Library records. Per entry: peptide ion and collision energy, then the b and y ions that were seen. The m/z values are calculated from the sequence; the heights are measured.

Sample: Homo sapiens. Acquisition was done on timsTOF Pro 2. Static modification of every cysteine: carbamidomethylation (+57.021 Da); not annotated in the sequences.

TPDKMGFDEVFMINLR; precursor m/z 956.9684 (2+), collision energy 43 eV
- [573.270]=100 = b(5)+
- [515.330]=89 = y(4)+
- [402.246]=51 = y(3)+
- [1021.550]=51 = y(8)+
- [777.360]=48 = b(7)+
- [892.387]=48 = b(8)+
- [1471.707]=45 = y(12)+
- [1398.607]=42 = b(12)+
- [442.230]=36 = b(4)+
- [646.370]=31 = y(5)+
- [630.292]=30 = b(6)+
- [793.439]=29 = y(6)+
- [314.135]=27 = b(3)+
- [1340.667]=26 = y(11)+
- [1136.577]=23 = y(9)+
- [1021.430]=22 = b(9)+
- [1283.645]=22 = y(10)+
- [1120.498]=15 = b(10)+

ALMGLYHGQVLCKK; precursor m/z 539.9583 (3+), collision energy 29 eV
- [651.853]=100 = y(11)++
- [832.471]=71 = y(7)+
- [485.269]=67 = y(8)++
- [435.238]=64 = y(3)+
- [969.530]=64 = y(8)+
- [623.342]=39 = y(10)++
- [717.373]=36 = y(12)++
- [566.800]=33 = y(9)++
- [275.208]=30 = y(2)+
- [775.449]=29 = y(6)+
- [548.323]=28 = y(4)+
- [422.213]=26 = b(8)++
- [773.915]=26 = y(13)++
- [373.190]=14 = b(4)+
- [647.391]=13 = y(5)+
- [1132.593]=6 = y(9)+

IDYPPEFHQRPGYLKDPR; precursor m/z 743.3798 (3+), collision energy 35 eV
- [272.172]=100 = y(2)+
- [489.234]=54 = b(4)+
- [715.330]=50 = b(6)+
- [551.312]=47 = y(9)++
- [1058.024]=46 = y(17)++
- [918.979]=45 = y(15)++
- [757.405]=40 = y(12)++
- [229.118]=29 = b(2)+
- [642.312]=21 = b(10)++
- [392.182]=20 = b(3)+
- [978.984]=10 = b(16)++
- [870.452]=9 = y(14)++

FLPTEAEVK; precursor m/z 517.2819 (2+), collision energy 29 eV
- [246.181]=100 = y(2)+
- [446.261]=93 = y(4)+
- [575.304]=92 = y(5)+
- [773.404]=74 = y(7)+
- [676.351]=69 = y(6)+
- [886.488]=57 = y(8)+
- [375.224]=43 = y(3)+
- [659.340]=16 = b(6)+

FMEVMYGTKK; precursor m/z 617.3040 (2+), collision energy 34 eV
- [727.381]=100 = y(6)+
- [433.277]=90 = y(4)+
- [638.268]=50 = b(5)+
- [826.449]=49 = y(7)+
- [596.340]=46 = y(5)+
- [408.159]=29 = b(3)+
- [279.116]=26 = b(2)+
- [376.255]=23 = y(3)+
- [955.492]=21 = y(8)+
- [507.227]=19 = b(4)+
- [1086.532]=10 = y(9)+